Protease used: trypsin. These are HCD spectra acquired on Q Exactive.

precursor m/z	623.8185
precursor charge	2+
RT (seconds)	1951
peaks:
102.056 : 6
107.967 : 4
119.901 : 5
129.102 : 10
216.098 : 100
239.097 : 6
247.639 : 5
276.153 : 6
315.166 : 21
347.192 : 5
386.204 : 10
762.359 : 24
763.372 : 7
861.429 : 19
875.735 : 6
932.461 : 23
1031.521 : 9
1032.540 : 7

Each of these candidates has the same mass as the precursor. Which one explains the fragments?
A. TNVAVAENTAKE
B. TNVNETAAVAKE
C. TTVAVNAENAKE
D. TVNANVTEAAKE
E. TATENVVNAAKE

Answer: A
b and y ions matched to peaks: 9 for A, 6 for B, 2 for C, 6 for D and 2 for E.

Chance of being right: 99%
Fragment assignments:
ion	m/z
immonium E	102.06
b2	216.10
y2	276.15
b3	315.17
y3	347.19
b4	386.20
y7	762.36
y8	861.43
y9	932.46
y10	1031.52